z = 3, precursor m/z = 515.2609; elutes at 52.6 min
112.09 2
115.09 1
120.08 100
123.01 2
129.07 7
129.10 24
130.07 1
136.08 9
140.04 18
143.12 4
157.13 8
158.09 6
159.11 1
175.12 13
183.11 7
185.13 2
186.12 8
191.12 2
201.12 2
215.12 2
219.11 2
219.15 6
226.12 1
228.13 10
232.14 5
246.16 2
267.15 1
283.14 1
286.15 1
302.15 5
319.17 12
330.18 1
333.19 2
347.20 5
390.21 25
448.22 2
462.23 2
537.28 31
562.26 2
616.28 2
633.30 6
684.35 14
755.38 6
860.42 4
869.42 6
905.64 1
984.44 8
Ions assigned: 120.08 is Imm-F, 537.28 is y5, 390.21 is y4, 684.35 is y6, 175.12 is y1, 319.17 is y3, 228.13 is b3, 186.12 is GK internal, 984.44 is y9, 129.07 is b2, 158.09 is y1-NH3, 869.42 is y8, 755.38 is y7, 302.15 is y3-NH3, 232.14 is y2, 860.42 is b9, 219.11 is AF internal, 215.12 is y2-NH3, 333.19 is FGK internal, 191.12 is AF-CO internal, 112.09 is Imm-R-NH3, 448.22 is FGKD internal
First choice: GAVFGKDNAFFASGR (secure)
Calculated mass: 1542.7579 Da | Mass error: +1.9 ppm | Bond coverage: 11 of 14 | Measured neutral mass: 1542.761 Da

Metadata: Organism of origin: Microbacterium sp. Proteolysis was carried out with trypsin. Mass spectrometer used: Q Exactive HF.